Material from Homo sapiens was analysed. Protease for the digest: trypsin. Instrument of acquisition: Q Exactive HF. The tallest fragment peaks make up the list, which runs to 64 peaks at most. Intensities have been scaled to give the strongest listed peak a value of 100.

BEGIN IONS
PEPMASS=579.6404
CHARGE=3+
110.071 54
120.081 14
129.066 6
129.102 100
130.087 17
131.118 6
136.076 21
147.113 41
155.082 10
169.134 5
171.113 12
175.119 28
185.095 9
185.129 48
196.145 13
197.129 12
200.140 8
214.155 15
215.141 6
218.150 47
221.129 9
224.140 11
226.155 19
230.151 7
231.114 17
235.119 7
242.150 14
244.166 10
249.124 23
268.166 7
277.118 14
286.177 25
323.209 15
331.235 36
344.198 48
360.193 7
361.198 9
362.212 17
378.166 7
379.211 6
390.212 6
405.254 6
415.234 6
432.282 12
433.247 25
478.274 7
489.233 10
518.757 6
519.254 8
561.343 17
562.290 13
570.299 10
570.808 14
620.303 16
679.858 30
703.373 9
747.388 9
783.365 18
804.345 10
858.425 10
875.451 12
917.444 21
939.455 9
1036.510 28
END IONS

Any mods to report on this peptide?
No.

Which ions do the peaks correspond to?
175.119 -> y1 +R; 390.212 -> y3 +TN; 519.254 -> y4 +E; 620.303 -> y5 +T; 783.365 -> y6 +Y; 939.455 -> y8 +GV; 1036.510 -> y9 +P; 518.757 -> y9²⁺; 679.858 -> y12²⁺ +PPK; 242.150 -> b2 +QI; 379.211 -> b3 +H; 224.140 -> b2-H2O; 361.198 -> b3-H2O; 214.155 -> a2; 323.209 -> int(PPK); 110.071 -> imm H; 136.076 -> imm Y

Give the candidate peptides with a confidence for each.
QIHPPKPGVYTETNR - 99%

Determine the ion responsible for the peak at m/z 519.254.
The peak at m/z 519.254 comes from y4, that is, the last 4 residues (ETNR), charge 1+.

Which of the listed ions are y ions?
y1, y3, y4, y5, y6, y8, y9 and y12.

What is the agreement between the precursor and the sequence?
Using the theoretical m/z of 579.6408, one obtains an error of -0.7 ppm.